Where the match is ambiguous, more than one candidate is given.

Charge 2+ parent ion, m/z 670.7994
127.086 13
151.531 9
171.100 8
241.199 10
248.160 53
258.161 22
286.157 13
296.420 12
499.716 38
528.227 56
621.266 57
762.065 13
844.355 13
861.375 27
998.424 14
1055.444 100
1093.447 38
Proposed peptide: VWGHDYYGDTK
Confidence: very high
Chemical formula: C62H81N15O19 | Explained intensity: 84% | Taxon: Ferrimicrobium acidiphilum | Neutral mass: 1339.584 Da | Stretches of unproven order: D5-D9, T10-K11
Fragment annotation: 248.160 (y2), 258.161 (a2), 286.157 (b2), 499.716 (y8²⁺), 528.227 (y9²⁺), 621.266 (y10²⁺), 861.375 (y7), 998.424 (y8), 1055.444 (y9), 1093.447 (b9)

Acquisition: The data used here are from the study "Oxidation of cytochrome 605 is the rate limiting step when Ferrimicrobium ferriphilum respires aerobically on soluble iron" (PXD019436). Biological source: Ferrimicrobium acidiphilum DSM 19497. Sample details: strain: DSM 19497; material: cells. Digestion was done with trypsin. Instrument: Orbitrap Fusion; fragmentation: HCD.